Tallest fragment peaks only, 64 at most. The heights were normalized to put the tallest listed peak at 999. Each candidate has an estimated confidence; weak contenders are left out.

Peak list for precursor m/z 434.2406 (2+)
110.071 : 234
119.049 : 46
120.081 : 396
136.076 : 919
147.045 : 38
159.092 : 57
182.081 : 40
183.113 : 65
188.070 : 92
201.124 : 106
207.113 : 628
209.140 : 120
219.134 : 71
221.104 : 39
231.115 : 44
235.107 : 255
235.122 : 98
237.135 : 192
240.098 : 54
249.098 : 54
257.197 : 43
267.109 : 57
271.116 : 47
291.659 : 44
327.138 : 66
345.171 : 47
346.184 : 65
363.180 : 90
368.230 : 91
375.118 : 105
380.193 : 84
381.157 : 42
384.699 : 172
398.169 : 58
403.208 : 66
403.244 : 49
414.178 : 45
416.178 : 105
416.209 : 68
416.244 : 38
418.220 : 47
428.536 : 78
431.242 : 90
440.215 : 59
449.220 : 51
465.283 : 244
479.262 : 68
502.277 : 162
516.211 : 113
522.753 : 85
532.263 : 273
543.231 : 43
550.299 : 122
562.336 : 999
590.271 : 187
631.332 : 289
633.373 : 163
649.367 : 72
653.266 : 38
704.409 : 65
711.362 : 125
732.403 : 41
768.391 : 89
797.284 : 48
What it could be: {"YAAPPHVI": 0.99}
PTMs: none
Theoretical neutral mass: 866.4650 Da
Precursor mass error: +1.9 ppm
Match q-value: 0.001
Neutral mass: 866.467 Da
Residues whose order the peaks leave open: H6-I8
Assigned peaks: y(5) at 562.336, immonium Y at 136.076, a(2) at 207.113, b(2) at 235.107, y(4) at 465.283, immonium H at 110.071, int HV at 237.135, y(6) at 633.373, int HV-CO at 209.140, y(3) at 368.230, int PPHV at 431.242, int APPH at 403.208, y(7) at 704.409
Another precursor seems to contribute: QEFEHVNGRW (3+), giving y(3) at 418.220, y(4) at 532.263, y(5) at 631.332, y(6) at 768.391

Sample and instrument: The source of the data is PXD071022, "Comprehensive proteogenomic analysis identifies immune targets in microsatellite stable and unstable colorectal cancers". Organism of origin: Homo sapiens. Sample details: material: primary tumor tissue (large intestine); clinical group: colorectal adenocarcinoma; extract: HLA class I peptides (W6/32 immunoprecipitation). The analysis was done without digesting the sample with a protease. The mass spectrometer used for acquisition was Orbitrap Ascend.